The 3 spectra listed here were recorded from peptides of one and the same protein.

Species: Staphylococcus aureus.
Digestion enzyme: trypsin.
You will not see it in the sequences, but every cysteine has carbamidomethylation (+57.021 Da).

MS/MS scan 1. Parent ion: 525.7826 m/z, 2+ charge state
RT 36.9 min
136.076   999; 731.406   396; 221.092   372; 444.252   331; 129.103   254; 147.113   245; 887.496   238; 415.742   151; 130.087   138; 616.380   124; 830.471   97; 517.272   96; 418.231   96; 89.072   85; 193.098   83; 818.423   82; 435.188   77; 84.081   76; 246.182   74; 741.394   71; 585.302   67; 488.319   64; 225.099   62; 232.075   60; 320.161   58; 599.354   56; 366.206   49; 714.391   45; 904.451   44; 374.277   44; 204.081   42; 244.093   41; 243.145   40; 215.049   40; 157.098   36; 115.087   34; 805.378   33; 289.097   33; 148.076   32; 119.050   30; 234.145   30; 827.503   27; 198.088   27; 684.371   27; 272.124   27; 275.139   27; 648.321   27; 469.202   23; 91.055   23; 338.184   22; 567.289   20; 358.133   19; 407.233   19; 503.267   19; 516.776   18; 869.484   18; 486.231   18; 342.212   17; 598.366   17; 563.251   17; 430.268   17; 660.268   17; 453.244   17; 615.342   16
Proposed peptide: YGVDQNKVK (99%)
Annotation:
- 84.081: imm(K-NH3)
- 129.103: y1-H2O
- 130.087: y1-NH3
- 136.076: imm(Y)
- 147.113: y1
- 157.098: int. GV
- 193.098: a2
- 221.092: b2
- 243.145: int. NK
- 244.093: int. DQ
- 246.182: y2
- 272.124: int. GVD
- 320.161: b3
- 342.212: int. NKV
- 358.133: int. DQN
- 366.206: y6^2
- 374.277: y3
- 415.742: y7^2
- 435.188: b4
- 444.252: y8^2
- 486.231: int. DQNK
- 488.319: y4
- 516.776: precursor-H2O^2
- 517.272: precursor-NH3^2
- 563.251: b5
- 599.354: y5-NH3
- 616.380: y5
- 660.268: b6-NH3
- 731.406: y6
- 805.378: b7
- 830.471: y7
- 869.484: y8-H2O
- 887.496: y8
- 904.451: b8

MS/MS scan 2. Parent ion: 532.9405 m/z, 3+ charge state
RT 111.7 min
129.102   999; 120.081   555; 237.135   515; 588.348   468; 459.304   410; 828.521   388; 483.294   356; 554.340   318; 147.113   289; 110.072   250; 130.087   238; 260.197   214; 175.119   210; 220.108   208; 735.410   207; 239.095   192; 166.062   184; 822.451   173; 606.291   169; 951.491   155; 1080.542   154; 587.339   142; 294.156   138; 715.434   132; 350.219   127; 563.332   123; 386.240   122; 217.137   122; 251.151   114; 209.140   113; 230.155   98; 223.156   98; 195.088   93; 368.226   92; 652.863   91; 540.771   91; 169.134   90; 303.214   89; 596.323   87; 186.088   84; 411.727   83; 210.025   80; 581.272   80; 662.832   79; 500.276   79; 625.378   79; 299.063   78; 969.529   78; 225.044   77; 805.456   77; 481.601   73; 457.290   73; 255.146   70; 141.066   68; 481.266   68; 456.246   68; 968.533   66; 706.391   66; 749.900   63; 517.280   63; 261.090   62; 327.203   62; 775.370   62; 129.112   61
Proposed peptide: GSKLMEESFEGVKR (99%)
Annotation:
- 120.081: imm(F)
- 129.112: imm(R)
- 175.119: y1
- 230.155: y4^2
- 255.146: b3-H2O
- 303.214: y2
- 368.226: b4-H2O
- 386.240: b4
- 411.727: y7^2
- 459.304: y4
- 517.280: b5
- 540.771: y9^2
- 588.348: y5
- 606.291: y10^2
- 662.832: y11^2
- 735.410: y6
- 775.370: b7
- 822.451: y7
- 951.491: y8
- 1080.542: y9
Looks chimeric with: ANMTKPVVGFIGGQTAPPGKR [z=4] - b2 186.088, y4 457.290, y5 554.340, y6 625.378, y10 968.533

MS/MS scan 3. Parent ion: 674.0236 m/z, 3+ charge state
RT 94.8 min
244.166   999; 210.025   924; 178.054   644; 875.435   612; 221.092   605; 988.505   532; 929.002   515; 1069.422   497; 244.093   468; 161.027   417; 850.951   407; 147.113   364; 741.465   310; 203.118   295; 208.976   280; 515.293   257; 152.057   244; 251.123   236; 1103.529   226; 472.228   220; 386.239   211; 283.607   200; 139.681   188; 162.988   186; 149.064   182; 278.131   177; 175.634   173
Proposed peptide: YGVDQNKVKITCVEAAPK (99%)
Annotation:
- 147.113: y1
- 221.092: b2
- 244.093: int. DQ
- 244.166: y2
- 386.239: y4
- 850.951: y15^2
- 875.435: y8
- 929.002: y17^2
- 988.505: y9

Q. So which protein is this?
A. Type II NADH:quinone oxidoreductase (SAV0941, Q99VE0).

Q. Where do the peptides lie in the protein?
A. YGVDQNKVK (188-196), YGVDQNKVKITCVEAAPK (188-205), GSKLMEESFEGVKR (267-280).

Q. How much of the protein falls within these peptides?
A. 32 of 402 amino acid residues (8%).